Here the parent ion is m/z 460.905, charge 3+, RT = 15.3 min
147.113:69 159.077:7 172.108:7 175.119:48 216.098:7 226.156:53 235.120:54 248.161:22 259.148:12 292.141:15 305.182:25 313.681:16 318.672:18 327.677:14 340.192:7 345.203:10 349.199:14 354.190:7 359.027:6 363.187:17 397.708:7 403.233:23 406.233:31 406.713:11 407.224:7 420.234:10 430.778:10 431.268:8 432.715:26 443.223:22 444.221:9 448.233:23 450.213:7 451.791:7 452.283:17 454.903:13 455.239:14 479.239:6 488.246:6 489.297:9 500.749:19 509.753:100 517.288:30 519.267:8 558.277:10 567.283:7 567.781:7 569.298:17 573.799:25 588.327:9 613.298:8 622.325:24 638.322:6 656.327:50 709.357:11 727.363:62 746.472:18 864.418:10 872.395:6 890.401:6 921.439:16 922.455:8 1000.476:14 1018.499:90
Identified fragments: {"y1": 147.113, "y2": 248.161, "y3": 305.182, "y4": 406.233, "y5": 569.298, "y6": 656.327, "y7": 727.363, "y8": 864.418, "y8^2+": 432.715, "y9": 921.439, "y10": 1018.499, "y10^2+": 509.753, "y11^2+": 573.799, "y12^2+": 622.325, "b2": 235.120, "b5": 517.288, "b5^2+": 259.148, "b6^2+": 327.677, "b8^2+": 406.713, "b9^2+": 488.246, "b11^2+": 567.283, "y6-18": 638.322, "y7-18": 709.357, "y10-18": 1000.476, "y10-18^2+": 500.749, "b3-18": 345.203, "b6-18^2+": 318.672, "b7-18^2+": 354.190, "b8-18^2+": 397.708, "b9-18^2+": 479.239, "b11-18^2+": 558.277, "a5": 489.297, "prec-18^3+": 454.903, "int(AS)": 159.077, "int(PK)": 226.156, "int(PGH)": 292.141, "int(KPGH)": 420.234, "int(PGHAS)": 450.213, "int(PKPGHA)": 588.327, "prec-18^3+ M+1": 455.239, "b11^2+ M+1": 567.781}
Possible sequences:
- HPKPGHASYTGTK, secure
Modifications: none
Elemental formula: C61H93N19O18
Calculated monoisotopic mass: 1379.6946 Da
Bonds covered: 12 of 12
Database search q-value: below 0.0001
Protein match: Hemocytin (P98092)
Location: 3082-3094
Protein's organism: Bombyx mori

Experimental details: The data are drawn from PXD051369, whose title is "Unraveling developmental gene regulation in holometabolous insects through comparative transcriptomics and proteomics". This one is from Bombyx mori. Recorded for this sample: material: whole animal; time: pupa, day 3 post-pupation; stage: pupa. The sample was digested using trypsin. The instrument in this experiment was Orbitrap Exploris 480; ions were fragmented by HCD.